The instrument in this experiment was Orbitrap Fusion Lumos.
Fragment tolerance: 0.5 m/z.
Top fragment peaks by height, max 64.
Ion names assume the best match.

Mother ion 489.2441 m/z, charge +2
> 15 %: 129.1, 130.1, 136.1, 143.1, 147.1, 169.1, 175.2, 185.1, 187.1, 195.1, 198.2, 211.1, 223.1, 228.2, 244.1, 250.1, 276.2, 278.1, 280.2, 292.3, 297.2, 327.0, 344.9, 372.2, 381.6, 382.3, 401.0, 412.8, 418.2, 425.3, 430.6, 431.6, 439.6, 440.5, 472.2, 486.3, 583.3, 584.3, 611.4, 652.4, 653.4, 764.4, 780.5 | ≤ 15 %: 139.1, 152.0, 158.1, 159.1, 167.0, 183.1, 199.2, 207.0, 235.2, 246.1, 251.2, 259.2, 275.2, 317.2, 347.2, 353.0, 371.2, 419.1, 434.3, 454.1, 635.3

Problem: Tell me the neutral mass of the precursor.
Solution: Using (m/z − 1.00728) × 2, the mass is 976.474 Da.

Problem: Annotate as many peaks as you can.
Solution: 147.1 [y1 +K], 244.1 [y2 +P], 372.2 [y3 +K], 486.3 [y4 +N], 129.1 [y1-H2O], 780.5 [y8-H3PO4], 250.1 [b3-H2O], 143.1 [a2]

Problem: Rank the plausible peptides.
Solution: VAPGS[Phospho]NKPK [very strong, 98%]

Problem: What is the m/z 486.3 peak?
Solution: m/z 486.3: y4, the last 4 residues (NKPK), charge 1+.